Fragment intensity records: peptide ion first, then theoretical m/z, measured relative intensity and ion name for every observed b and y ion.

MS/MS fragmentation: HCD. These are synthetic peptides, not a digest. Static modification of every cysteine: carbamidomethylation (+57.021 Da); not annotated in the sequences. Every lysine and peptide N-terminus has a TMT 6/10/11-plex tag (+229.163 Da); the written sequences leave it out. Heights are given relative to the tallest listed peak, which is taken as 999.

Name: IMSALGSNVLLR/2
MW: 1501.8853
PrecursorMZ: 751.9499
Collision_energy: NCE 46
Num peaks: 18
175.119 999 y1
288.203 140 y2
343.254 669 b1
401.287 100 y3
474.295 350 b2
500.355 90 y4
561.327 480 b3
632.364 849 b4
701.430 40 y6
745.448 300 b5
758.452 90 y7
802.469 280 b6
889.501 190 b7
942.573 60 y9
1003.544 240 b8
1029.605 90 y10
1102.613 30 b9
1160.646 130 y11

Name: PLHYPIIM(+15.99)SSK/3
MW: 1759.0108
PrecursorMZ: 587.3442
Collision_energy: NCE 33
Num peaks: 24
289.187 569 b3++
349.191 70 y4++
370.718 999 b4++
376.276 180 y1
405.733 130 y5++
419.245 569 b5++
440.307 330 b2
463.308 310 y2
475.787 779 b6++
510.802 430 y7++
532.329 200 b7++
550.340 789 y3
577.366 919 b3
592.333 80 y8++
605.846 110 b8++
649.362 10 b9++
697.375 400 y4
740.429 709 b4
810.459 260 y5
837.482 20 b5
923.543 50 y6
950.566 80 b6
1020.596 50 y7
1063.650 20 b7

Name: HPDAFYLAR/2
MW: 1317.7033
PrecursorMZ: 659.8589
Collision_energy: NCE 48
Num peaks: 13
175.119 999 y1
246.156 190 y2
325.677 280 b4++
359.240 110 y3
367.229 929 b1
522.303 80 y4
579.309 330 b3
650.346 270 b4
669.372 70 y5
740.409 460 y6
797.414 100 b5
855.436 30 y7
952.489 160 y8

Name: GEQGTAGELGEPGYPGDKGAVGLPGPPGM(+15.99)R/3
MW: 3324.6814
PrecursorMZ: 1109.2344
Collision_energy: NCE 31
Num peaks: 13
727.356 285 y7
741.427 714 y13++
773.399 143 b6
875.977 571 y16++
959.463 285 b8
1034.546 856 y19++
1072.547 285 b9
1215.121 143 b21++
1243.632 143 b22++
1258.611 999 b11
1300.174 571 b23++
1575.749 143 b14
1844.850 143 b17